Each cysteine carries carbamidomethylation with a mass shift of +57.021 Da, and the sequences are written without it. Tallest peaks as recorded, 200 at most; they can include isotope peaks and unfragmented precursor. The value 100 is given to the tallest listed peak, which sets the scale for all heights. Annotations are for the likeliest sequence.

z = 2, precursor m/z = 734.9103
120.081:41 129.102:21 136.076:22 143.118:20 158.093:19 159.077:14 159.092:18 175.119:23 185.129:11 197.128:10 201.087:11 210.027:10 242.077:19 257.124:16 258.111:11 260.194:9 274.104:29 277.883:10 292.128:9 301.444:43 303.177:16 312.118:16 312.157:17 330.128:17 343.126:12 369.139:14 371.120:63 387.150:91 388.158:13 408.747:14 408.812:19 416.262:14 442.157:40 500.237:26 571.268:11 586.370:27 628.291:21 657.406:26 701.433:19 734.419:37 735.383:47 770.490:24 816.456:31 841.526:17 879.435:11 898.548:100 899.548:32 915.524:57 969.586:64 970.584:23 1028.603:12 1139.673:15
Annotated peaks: 175.119 = y1; 303.177 = y3; 416.262 = y4; 586.370 = y6; 657.406 = y7; 770.490 = y8; 841.526 = y9; 898.548 = y10; 969.586 = y11; 1139.673 = y13; 201.087 = b2; 330.128 = b3; 387.150 = b4; 500.237 = b5; 571.268 = b6; 628.291 = b7; 158.093 = y1-NH3; 312.118 = b3-H2O; 369.139 = b4-H2O; 185.129 = LA internal; 274.104 = SEG internal; 899.548 = y10 M+1; 970.584 = y11 M+1
Candidates: {"(ac)-ASEGLAGALAAVLAGR": 0.99}
Calculated mass: 1467.8045 Da; Precursor mass error: +1.0 ppm; Explained intensity: 49%; Cleavages seen: 12 of 15; Species: Equus caballus; Measured neutral mass: 1467.806 Da; Order not shown by the fragments: A1-S2, A11-V12, A14-G15

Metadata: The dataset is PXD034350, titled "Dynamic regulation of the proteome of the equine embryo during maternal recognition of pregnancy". Species: Equus caballus. The sample: material: embryo (conceptus). The proteins had been digested by trypsin. These are HCD spectra acquired on Q Exactive HF.